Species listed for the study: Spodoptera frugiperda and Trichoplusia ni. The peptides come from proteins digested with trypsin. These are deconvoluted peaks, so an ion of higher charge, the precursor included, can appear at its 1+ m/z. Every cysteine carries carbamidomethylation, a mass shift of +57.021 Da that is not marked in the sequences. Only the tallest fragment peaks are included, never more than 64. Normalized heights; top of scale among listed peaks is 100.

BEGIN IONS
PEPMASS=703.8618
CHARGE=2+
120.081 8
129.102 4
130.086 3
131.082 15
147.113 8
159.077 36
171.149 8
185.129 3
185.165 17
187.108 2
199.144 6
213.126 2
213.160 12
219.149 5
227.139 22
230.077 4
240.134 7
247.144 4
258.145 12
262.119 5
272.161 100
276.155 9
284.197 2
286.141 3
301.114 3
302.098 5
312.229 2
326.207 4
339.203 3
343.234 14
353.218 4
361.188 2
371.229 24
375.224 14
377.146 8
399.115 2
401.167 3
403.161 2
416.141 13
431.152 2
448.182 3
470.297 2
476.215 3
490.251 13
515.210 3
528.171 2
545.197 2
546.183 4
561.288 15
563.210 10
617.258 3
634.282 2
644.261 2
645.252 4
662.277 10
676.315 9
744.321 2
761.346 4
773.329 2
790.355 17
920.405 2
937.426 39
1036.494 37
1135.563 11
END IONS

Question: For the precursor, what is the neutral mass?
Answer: Neutral mass = 2 × (m/z − 1.00728) = 1405.709 Da.

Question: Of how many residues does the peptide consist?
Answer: A total of 13 residues.

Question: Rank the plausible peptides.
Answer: SALVVFNDADVEK
ID confidence: 0.99

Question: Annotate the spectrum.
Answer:
  120.081 F immonium
  129.102 y1-H2O
  130.086 y1-NH3
  131.082 a2
  147.113 y1
  159.077 b2
  171.149 internal VV-CO
  185.129 internal AL
  185.165 internal LV-CO
  199.144 internal VV
  213.160 internal LV
  219.149 internal VF-CO
  230.077 internal ND
  247.144 internal VF
  258.145 y2-H2O
  262.119 internal FN
  272.161 b3
  276.155 y2
  284.197 internal ALV
  286.141 internal ADV
  301.114 internal NDA
  302.098 internal DAD
  312.229 internal LVV
  343.234 a4
  353.218 b4-H2O
  361.188 internal VFN
  371.229 b4
  375.224 y3
  377.146 internal FND
  401.167 internal DADV
  416.141 internal NDAD
  448.182 internal FNDA
  470.297 b5
  476.215 internal VFND
  490.251 y4
  561.288 y5
  676.315 y6
  773.329 y7-NH3
  790.355 y7
  920.405 y8-NH3
  937.426 y8
  1036.494 y9
  1135.563 y10

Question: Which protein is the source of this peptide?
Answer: SFRICE_004313 (SFRICE_004313, A0A2H1VID4, Spodoptera frugiperda), residues 261 to 273; it is shared, with other genes numbering 1.

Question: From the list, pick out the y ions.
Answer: y1, y2, y3, y4, y5, y6, y7, y8, y9 and y10.

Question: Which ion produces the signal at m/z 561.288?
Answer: The signal at m/z 561.288 corresponds to y5, namely the last 5 residues (ADVEK), charge 1+.

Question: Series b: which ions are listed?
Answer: b2, b3, b4 and b5.